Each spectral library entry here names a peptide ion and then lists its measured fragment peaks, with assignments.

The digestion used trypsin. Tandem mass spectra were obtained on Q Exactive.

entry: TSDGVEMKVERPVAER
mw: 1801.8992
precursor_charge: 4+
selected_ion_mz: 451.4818
x: [120.08, 127.05, 129.10, 130.05, 130.09, 131.08, 136.08, 143.08, 143.12, 145.06, 147.11, 155.12, 156.08, 157.06, 157.10, 157.11, 157.13, 158.09, 159.08, 161.09, 167.08, 169.13, 171.08, 171.11, 173.06, 173.09, 173.13, 175.07, 175.12, 183.11, 183.15, 185.09, 185.13, 185.16, 187.11, 189.09, 197.13, 199.11, 199.18, 201.12, 203.07, 215.14, 226.12, 227.10, 229.12, 233.10, 242.08, 244.13, 251.15, 260.09, 260.14, 269.12, 272.12, 286.14, 295.14, 313.15, 331.16, 364.21, 374.21, 375.20, 376.20, 397.21, 428.73, 442.57, 460.25, 470.24, 478.27, 489.24, 500.94, 510.79, 533.81, 534.30, 542.32, 554.30, 568.30, 571.32, 573.31, 599.32, 604.27, 607.84, 618.82, 654.83, 663.35, 672.36, 677.35, 695.36, 710.39, 717.35, 721.90, 723.35, 750.40, 773.40, 781.42, 796.41, 799.43, 807.92, 839.44, 938.51, 1040.56, 1169.60]
relInt: [20, 2, 100, 2, 4, 2, 9, 12, 2, 6, 7, 2, 4, 15, 11, 2, 37, 7, 2, 31, 4, 2, 5, 3, 7, 2, 9, 8, 56, 2, 2, 4, 17, 2, 2, 12, 5, 4, 5, 11, 15, 4, 11, 6, 9, 2, 3, 8, 2, 21, 4, 4, 7, 5, 6, 8, 5, 11, 15, 2, 2, 2, 10, 8, 5, 4, 31, 18, 2, 6, 9, 4, 30, 5, 5, 29, 2, 5, 40, 52, 7, 2, 14, 68, 2, 2, 2, 40, 7, 7, 17, 4, 2, 2, 2, 2, 8, 9, 4, 3]
annotation: [null, null, null, null, null, null, null, null, null, null, null, null, null, null, null, "y1-H2O", null, "y1-NH3", null, "a2", null, null, "b2-H2O", null, null, null, null, null, "y1", null, null, null, null, null, null, "b2", null, null, null, null, null, null, null, null, null, null, "int. SDG-H2O", null, null, "int. SDG", null, null, "int. DGV", null, null, null, null, "y6(2+)", null, "y3", null, "int. PVAE", "y7(2+)", null, null, null, "y8(2+)", null, null, null, "y9-NH3(2+)", null, "y9(2+)", "y5-NH3", null, "y5", null, "y10-NH3(2+)", null, "y10(2+)", null, null, "y11-H2O(2+)", "y11(2+)", null, null, "y6-NH3", null, "y12(2+)", null, "y13(2+)", null, null, null, null, "y14(2+)", "y7-NH3", "y8-NH3", null, null]
How sure: confident

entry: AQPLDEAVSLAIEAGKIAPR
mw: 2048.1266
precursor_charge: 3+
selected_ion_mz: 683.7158
x: [120.08, 127.04, 128.07, 129.10, 132.10, 136.08, 138.09, 154.09, 159.09, 162.09, 164.11, 166.05, 169.05, 172.07, 175.12, 183.08, 183.15, 185.16, 187.06, 187.11, 195.11, 197.13, 200.10, 201.12, 203.14, 206.12, 207.11, 211.14, 213.09, 215.14, 219.15, 221.13, 229.07, 229.12, 229.16, 230.12, 235.11, 239.10, 240.14, 243.13, 245.08, 247.14, 249.16, 257.16, 258.15, 265.15, 268.17, 272.17, 285.16, 288.13, 291.17, 316.11, 317.19, 325.70, 326.17, 343.20, 355.07, 359.03, 359.22, 383.19, 387.20, 394.24, 402.25, 407.25, 428.26, 429.09, 447.95, 455.21, 456.29, 513.31, 526.25, 598.36, 613.37, 624.37, 625.31, 632.87, 641.41, 642.41, 646.90, 648.39, 649.08, 661.38, 665.41, 666.40, 666.87, 667.42, 672.09, 674.38, 674.87, 675.35, 677.09, 677.43, 678.42, 712.45, 841.49, 954.57, 1025.61, 1138.69, 1225.73, 1324.80]
relInt: [82, 59, 17, 39, 16, 48, 16, 23, 30, 15, 16, 48, 24, 22, 16, 80, 100, 15, 31, 20, 47, 15, 84, 35, 18, 17, 16, 44, 16, 19, 43, 18, 16, 35, 15, 18, 32, 13, 17, 17, 27, 59, 13, 14, 58, 20, 16, 31, 48, 39, 25, 64, 19, 19, 93, 98, 21, 61, 14, 14, 13, 17, 14, 13, 27, 19, 19, 45, 36, 23, 53, 24, 17, 17, 20, 15, 52, 14, 17, 17, 18, 16, 24, 36, 16, 22, 15, 25, 39, 44, 22, 32, 15, 65, 82, 67, 87, 31, 88, 28]
annotation: [null, null, null, null, null, null, null, null, null, null, null, null, null, null, "y1", "b2-NH3", null, null, null, null, null, null, "b2", null, null, null, null, null, null, null, null, null, null, null, null, null, null, null, null, null, null, null, null, "int. AGK", null, null, null, "y2", null, null, null, "int. DEA", null, null, "int. PLD", null, null, null, null, null, null, null, null, null, null, null, null, "int. PLDE", "y4", "y10(2+)", "int. PLDEA", null, "y12(2+)", "y6-NH3", null, null, "y6", null, null, null, null, null, null, null, null, null, null, null, null, null, null, null, null, "y7", "y8", "y9", "y10", "y11", "y12", "y13"]
How sure: confident

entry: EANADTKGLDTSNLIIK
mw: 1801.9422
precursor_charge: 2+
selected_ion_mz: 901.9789
x: [120.08, 129.10, 130.09, 136.08, 147.11, 155.08, 158.09, 173.09, 173.13, 183.08, 186.09, 199.11, 199.18, 200.10, 200.14, 201.09, 201.12, 202.08, 212.10, 213.09, 217.08, 226.12, 227.10, 227.17, 228.13, 230.15, 240.10, 242.19, 251.15, 257.12, 260.20, 270.11, 285.12, 288.12, 297.12, 297.16, 301.11, 315.13, 315.17, 327.17, 340.16, 341.14, 358.17, 368.16, 373.28, 386.17, 388.26, 398.20, 401.21, 416.21, 466.16, 483.18, 486.37, 501.19, 514.29, 515.29, 528.30, 531.24, 549.76, 567.20, 584.23, 585.22, 593.27, 602.23, 607.28, 644.32, 650.29, 659.30, 666.31, 677.34, 684.32, 687.44, 694.31, 701.34, 706.83, 715.84, 755.48, 769.34, 787.35, 788.49, 807.40, 814.43, 817.41, 829.44, 882.43, 892.98, 930.49, 931.48, 932.44, 942.53, 997.46, 1015.47, 1073.62, 1117.52, 1201.72, 1299.58, 1302.77, 1317.59, 1417.77, 1430.69]
relInt: [8, 100, 32, 10, 60, 12, 8, 17, 9, 23, 32, 8, 13, 6, 20, 24, 7, 8, 7, 7, 17, 8, 9, 8, 17, 16, 9, 18, 13, 8, 77, 8, 7, 11, 72, 12, 13, 35, 9, 10, 10, 7, 8, 32, 24, 15, 9, 19, 13, 12, 9, 12, 11, 9, 8, 10, 8, 14, 8, 8, 16, 7, 7, 7, 7, 7, 9, 9, 8, 8, 14, 8, 7, 16, 9, 15, 7, 10, 9, 22, 7, 9, 8, 9, 8, 8, 11, 7, 8, 9, 11, 11, 52, 7, 13, 9, 13, 18, 8, 10]
annotation: [null, "y1-H2O", "y1-NH3", null, "y1", null, "int. AN-CO", "a2", null, "b2-H2O", "int. AN", null, "int. LI-CO", null, "int. NL-CO", "b2", null, "int. SN", null, null, "int. DT", null, null, "int. LI", "int. NL", "int. TK", null, "y2-H2O", null, "int. ANA", "y2", "int. ADT-H2O", null, "int. ADT", "b3-H2O", "int. SNL-H2O", "int. NAD", "b3", "int. SNL", null, null, null, "a4", "b4-H2O", "y3", "b4", null, null, null, "int. ADTK", null, "b5-H2O", "y4", "b5", null, null, null, null, "b11-H2O(2+)", null, "b6-H2O", "b6-NH3", "b12-H2O(2+)", "b6", null, null, "b13-H2O(2+)", "b13(2+)", null, null, null, "y6", null, null, "b14-H2O(2+)", "b14(2+)", null, "b8-H2O", "b8", "y7", null, null, null, null, "b9-H2O", "parent-H2O(2+)", null, null, null, null, "b10-H2O", "b10", "y10", null, "y11", "b13-H2O", "y12", "b13", "y13", "b14"]
How sure: confident

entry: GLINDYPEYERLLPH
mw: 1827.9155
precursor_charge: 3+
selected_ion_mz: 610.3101
x: [120.08, 127.04, 129.10, 130.05, 130.07, 132.10, 136.08, 138.09, 141.10, 143.12, 147.08, 147.11, 156.08, 157.10, 159.08, 159.09, 166.05, 169.10, 169.13, 171.11, 173.13, 175.12, 183.11, 183.15, 184.07, 185.09, 185.17, 187.07, 187.11, 187.14, 195.11, 197.13, 199.11, 199.18, 200.14, 201.12, 202.08, 211.11, 211.14, 212.10, 213.09, 213.16, 215.14, 217.08, 221.13, 223.11, 226.12, 227.10, 227.18, 228.13, 229.12, 230.08, 235.12, 239.09, 240.13, 243.14, 244.13, 245.13, 251.10, 253.13, 258.15, 261.16, 268.17, 279.13, 284.16, 285.01, 286.14, 299.06, 316.16, 343.16, 355.07, 376.12, 380.15, 390.17, 393.14, 398.16, 415.04, 415.24, 418.99, 451.24, 461.21, 577.30, 601.87, 635.40, 675.31, 764.44, 788.39, 861.41, 873.48, 901.48, 921.45, 927.51, 1016.54, 1036.55, 1056.54, 1064.54, 1153.60, 1180.56, 1265.62, 1293.62]
relInt: [73, 8, 48, 11, 10, 10, 92, 8, 15, 81, 8, 7, 70, 7, 24, 15, 9, 12, 8, 35, 34, 11, 19, 19, 9, 8, 10, 13, 28, 13, 15, 14, 16, 17, 8, 30, 17, 10, 16, 7, 11, 8, 15, 9, 9, 18, 12, 22, 8, 20, 21, 51, 89, 29, 12, 11, 8, 9, 27, 96, 7, 7, 7, 25, 23, 23, 12, 23, 7, 23, 100, 7, 8, 9, 17, 11, 9, 7, 11, 7, 8, 31, 7, 8, 9, 9, 13, 10, 17, 40, 10, 23, 17, 8, 16, 12, 67, 10, 9, 7]
annotation: [null, null, null, null, null, null, "immonium Y", null, null, "a2", null, null, "y1", null, null, null, null, null, null, "b2", null, null, null, null, null, null, null, null, null, null, null, null, null, null, null, null, null, null, null, null, null, null, null, null, null, null, null, null, null, null, null, null, "y2-H2O", null, null, null, null, null, null, "y2", null, null, null, null, null, null, null, null, null, "int. IND", null, null, null, "int. YPE", "int. NDY", null, null, null, null, null, null, "y9(2+)", null, "y5", "int. PEYER", "y6", "int. PEYERL", null, null, null, null, "y7", null, null, "y8", null, "y9", null, null, null]
How sure: confident

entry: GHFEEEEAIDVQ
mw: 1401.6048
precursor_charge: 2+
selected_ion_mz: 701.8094
x: [120.08, 129.07, 129.10, 130.05, 133.06, 136.08, 147.08, 157.13, 167.09, 169.10, 169.13, 173.06, 178.06, 185.13, 187.11, 190.08, 195.09, 201.09, 201.12, 215.10, 227.07, 228.13, 229.09, 229.12, 231.12, 241.08, 246.14, 253.17, 257.14, 259.09, 277.12, 285.13, 300.16, 324.15, 330.13, 342.16, 361.17, 370.12, 385.22, 388.14, 396.17, 406.16, 414.18, 429.67, 436.16, 441.16, 442.18, 443.20, 453.19, 471.20, 517.19, 535.21, 555.22, 565.20, 572.25, 582.23, 600.24, 653.26, 664.25, 683.28, 687.31, 694.25, 711.27, 729.28, 735.29, 782.30, 800.32, 800.88, 801.35, 823.29, 830.32, 840.31, 841.30, 843.41, 858.33, 871.41, 872.36, 884.37, 901.36, 911.35, 912.36, 913.40, 929.36, 1014.46, 1042.45, 1140.47, 1157.48]
relInt: [6, 1, 6, 71, 6, 3, 100, 5, 5, 2, 1, 4, 4, 4, 13, 1, 30, 2, 2, 4, 1, 1, 1, 14, 2, 5, 22, 2, 2, 5, 4, 5, 7, 4, 3, 24, 2, 4, 2, 4, 1, 4, 1, 1, 2, 2, 2, 3, 3, 16, 2, 3, 1, 2, 3, 4, 17, 1, 3, 1, 2, 3, 4, 18, 2, 3, 4, 1, 2, 2, 4, 6, 1, 2, 28, 2, 2, 2, 7, 8, 3, 2, 40, 2, 6, 1, 9]
annotation: ["immonium F", "y1-H2O", null, "y1-NH3", null, null, "y1", "int. AI-CO", "a2", null, null, null, null, "int. AI", "int. DV-CO", null, "b2", "int. EA", null, "int. DV", null, "y2-H2O", null, "y2-NH3", null, "int. EE-H2O", "y2", null, "int. HF-CO", "int. EE", "int. FE", "int. HF", "int. AID", "b3-H2O", "int. EEA", "b3", "y3", "int. EEE-H2O", null, "int. EEE", "int. HFE-H2O", "int. FEE", "int. HFE", "b7(2+)", null, null, null, "a4", "b4-H2O", "b4", null, "int. FEEE", null, null, "a5", "b5-H2O", "b5", null, null, null, null, null, "b6-H2O", "b6", null, null, null, null, null, null, null, "b7-H2O", null, null, "b7", null, null, null, "a8", "b8-H2O", null, null, "b8", null, "b9", null, "b10"]
How sure: confident